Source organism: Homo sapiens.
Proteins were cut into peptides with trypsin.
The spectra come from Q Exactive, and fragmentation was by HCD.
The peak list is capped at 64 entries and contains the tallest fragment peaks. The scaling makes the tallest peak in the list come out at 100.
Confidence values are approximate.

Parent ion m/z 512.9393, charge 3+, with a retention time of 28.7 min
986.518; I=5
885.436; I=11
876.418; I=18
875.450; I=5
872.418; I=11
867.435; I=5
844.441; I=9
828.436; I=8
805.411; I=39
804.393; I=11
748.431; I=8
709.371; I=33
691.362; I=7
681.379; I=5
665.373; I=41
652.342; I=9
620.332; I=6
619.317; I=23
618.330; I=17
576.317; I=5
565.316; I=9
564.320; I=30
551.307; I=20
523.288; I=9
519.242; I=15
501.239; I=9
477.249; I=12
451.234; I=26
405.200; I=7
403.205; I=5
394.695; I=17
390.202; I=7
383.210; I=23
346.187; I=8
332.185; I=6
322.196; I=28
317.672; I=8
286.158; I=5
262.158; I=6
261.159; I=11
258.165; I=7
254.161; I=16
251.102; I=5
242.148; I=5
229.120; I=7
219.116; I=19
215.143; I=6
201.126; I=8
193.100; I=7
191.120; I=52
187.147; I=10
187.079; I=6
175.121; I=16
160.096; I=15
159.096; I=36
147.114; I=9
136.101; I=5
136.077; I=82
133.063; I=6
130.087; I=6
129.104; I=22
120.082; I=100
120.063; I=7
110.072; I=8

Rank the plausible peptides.
RPEPATGYTLEFR (confidence 99%)

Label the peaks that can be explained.
immonium F 120.082, immonium Y 136.077, y1 175.121, internal-TL-CO 187.147, internal-TL 215.143, b2 254.161, b6-H2O²⁺ 317.672, y2 322.196, b7-H2O²⁺ 346.187, b3 383.210, y3 451.234, b5 551.307, y4 564.320, b6 652.342, y5 665.373, a7 681.379, b7-H2O 691.362, b7 709.371, y6 828.436, a8 844.441, y7-H2O 867.435, b8 872.418, y7 885.436, y8 986.518

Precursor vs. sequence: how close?
The calculated m/z equals 512.9317; accordingly, the error equals +14.8 ppm.

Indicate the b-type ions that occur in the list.
b2, b3, b5, b6, b7 and b8.

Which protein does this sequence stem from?
Fascin (FSCN1, Q16658), residues 205 to 217.

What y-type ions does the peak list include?
y1, y2, y3, y4, y5, y6, y7 and y8.